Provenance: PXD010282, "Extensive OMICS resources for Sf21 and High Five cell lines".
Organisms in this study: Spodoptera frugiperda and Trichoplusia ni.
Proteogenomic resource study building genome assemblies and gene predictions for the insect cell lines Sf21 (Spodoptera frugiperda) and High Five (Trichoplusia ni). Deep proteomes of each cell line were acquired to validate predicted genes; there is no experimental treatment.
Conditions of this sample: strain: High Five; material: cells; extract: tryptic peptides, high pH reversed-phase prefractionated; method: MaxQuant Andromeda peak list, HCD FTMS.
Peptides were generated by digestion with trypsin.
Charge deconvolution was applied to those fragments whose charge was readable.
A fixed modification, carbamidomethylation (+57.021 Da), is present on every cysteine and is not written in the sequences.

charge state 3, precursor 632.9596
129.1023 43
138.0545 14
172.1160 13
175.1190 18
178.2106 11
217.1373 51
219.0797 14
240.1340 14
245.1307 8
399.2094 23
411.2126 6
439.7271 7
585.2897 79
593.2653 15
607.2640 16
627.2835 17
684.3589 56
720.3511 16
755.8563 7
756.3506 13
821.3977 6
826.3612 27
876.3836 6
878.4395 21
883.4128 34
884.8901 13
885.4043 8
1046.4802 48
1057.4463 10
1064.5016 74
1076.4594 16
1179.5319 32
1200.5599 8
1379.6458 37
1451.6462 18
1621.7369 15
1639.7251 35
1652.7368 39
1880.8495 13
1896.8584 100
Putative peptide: KEEMSLDGEGHVWSHR
Match confidence: 99%
Next best: none
Modified residues: none
Chemical formula: C80H121N25O27S
Monoisotopic mass: 1895.8584 Da
Share of listed intensity explained: 58%
Cleavages seen: 11 of 15
Source protein: Ankyrin repeat and zinc finger domain-containing protein 1-like (LOC113501801, A0A7E5WDU0)
Position in protein: 165-180
Organism: Trichoplusia ni
Observed mass: 1895.857 Da
Residues whose order the peaks leave open: E3-M4, S5-L6, G8-E9, S14-H15
Fragment assignments:
129.1023 43 "?"
138.0545 14 "?"
172.1160 13 "?"
175.1190 18 "y1"
178.2106 11 "?"
217.1373 51 "?"
219.0797 14 "int(MS)"
240.1340 14 "b2-H2O"
245.1307 8 "?"
399.2094 23 "y3"
411.2126 6 "y6 2+"
439.7271 7 "y7 2+"
585.2897 79 "y4"
593.2653 15 "?"
607.2640 16 "b11 2+"
627.2835 17 "precursor-NH3 3+"
684.3589 56 "y5"
720.3511 16 "?"
755.8563 7 "?"
756.3506 13 "?"
821.3977 6 "?"
826.3612 27 "?"
876.3836 6 "y15-NH3 2+"
878.4395 21 "y7"
883.4128 34 "?"
884.8901 13 "y15 2+"
885.4043 8 "?"
1046.4802 48 "?"
1057.4463 10 "?"
1064.5016 74 "y9"
1076.4594 16 "b10"
1179.5319 32 "y10"
1200.5599 8 "?"
1379.6458 37 "y12"
1451.6462 18 "?"
1621.7369 15 "?"
1639.7251 35 "y14"
1652.7368 39 "?"
1880.8495 13 "?"
1896.8584 100 "precursor"